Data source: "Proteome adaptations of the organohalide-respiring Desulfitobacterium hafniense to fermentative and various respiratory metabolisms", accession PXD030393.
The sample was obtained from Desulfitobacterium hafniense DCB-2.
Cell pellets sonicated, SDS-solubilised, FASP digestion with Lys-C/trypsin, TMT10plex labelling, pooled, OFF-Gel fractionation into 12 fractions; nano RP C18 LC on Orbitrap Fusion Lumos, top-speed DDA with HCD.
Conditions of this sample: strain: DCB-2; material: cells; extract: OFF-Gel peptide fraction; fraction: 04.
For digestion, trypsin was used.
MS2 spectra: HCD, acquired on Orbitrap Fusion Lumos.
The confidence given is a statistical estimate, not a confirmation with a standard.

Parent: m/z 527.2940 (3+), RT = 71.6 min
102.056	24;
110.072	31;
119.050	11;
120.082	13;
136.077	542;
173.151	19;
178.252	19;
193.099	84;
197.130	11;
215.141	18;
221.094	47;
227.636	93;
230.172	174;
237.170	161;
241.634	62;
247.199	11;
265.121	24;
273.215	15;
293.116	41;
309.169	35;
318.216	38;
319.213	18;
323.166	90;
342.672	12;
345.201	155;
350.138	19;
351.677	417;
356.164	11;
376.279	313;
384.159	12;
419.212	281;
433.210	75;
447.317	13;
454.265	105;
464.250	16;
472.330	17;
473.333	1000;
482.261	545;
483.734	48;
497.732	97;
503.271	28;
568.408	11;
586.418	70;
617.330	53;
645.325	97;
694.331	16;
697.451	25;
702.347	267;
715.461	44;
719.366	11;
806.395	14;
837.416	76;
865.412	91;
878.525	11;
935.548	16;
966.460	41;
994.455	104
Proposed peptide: [+229.1629]-DHYGYELPK[+229.1629], probability 99%
Modifications: a TMT 6/10/11-plex tag on the N-terminus and a TMT 6/10/11-plex tag on K9 | Elemental formula: C68[13C]8H112N14[15N]2O20 | Calculated mass: 1578.8448 Da | Intensity explained: 87% | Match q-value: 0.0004 | Species: Desulfitobacterium hafniense | Neutral mass: 1578.860 Da | Order not shown by the fragments: none
Ion assignments: y1 = 376.279 | y2 = 473.333 | y2++ = 237.170 | y3 = 586.418 | y4 = 715.461 | y5 = 878.525 | y6 = 935.548 | b1 = 345.201 | b2 = 482.261 | b2++ = 241.634 | b3 = 645.325 | b3++ = 323.166 | b4 = 702.347 | b4++ = 351.677 | b5 = 865.412 | b5++ = 433.210 | b6 = 994.455 | b6++ = 497.732 | y3-H2O = 568.408 | y4-H2O = 697.451 | b2-H2O = 464.250 | b4-H2O++ = 342.672 | a2 = 454.265 | a3 = 617.330 | a5 = 837.416 | a6 = 966.460 | YG-CO internal = 193.099 | YG internal = 221.094 | YE-CO internal = 265.121 | YE internal = 293.116 | GYE internal = 350.138 | YGY internal = 384.159 | immonium E = 102.056 | immonium H = 110.072 | immonium Y = 136.077 | tag ion = 230.172